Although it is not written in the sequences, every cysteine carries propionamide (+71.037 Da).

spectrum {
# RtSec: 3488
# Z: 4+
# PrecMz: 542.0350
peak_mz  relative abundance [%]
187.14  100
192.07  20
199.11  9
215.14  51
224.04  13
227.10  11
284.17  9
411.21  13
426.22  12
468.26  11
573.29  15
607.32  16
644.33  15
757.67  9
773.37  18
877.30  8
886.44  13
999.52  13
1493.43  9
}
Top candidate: TLMPEKLSHELLEAFHNR
ID confidence: 90%
Alternative assignments: none found
Modifications: none; Elemental formula: C96H153N27O28S; Theoretical neutral mass: 2164.1099 Da; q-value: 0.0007; From protein: Small ribosomal subunit protein uS7m (Mrps7, Q80X85); Protein positions: 199-216; Taxon: Mus musculus
Identified fragments:
- a2, 187.14
- b2, 215.14
- y6, 773.37
- y15+++, 607.32
- y5, 644.33
- y4, 573.29
- y7, 886.44
- y8, 999.52
- y3, 426.22
- internal PE, 227.10
- internal PE-CO, 199.11

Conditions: In terms of species, the sample is from Mus musculus. The sample: strain: NIH-3T3; material: fibroblast cells; treatment: retroviral transduction of ARHGAP36-LAP; time: 24 hours after transduction; medium: DMEM with 10% calf serum; extract: LAP tandem affinity purification (anti-GFP and S-protein beads), on-bead digest. Proteolysis was carried out with trypsin.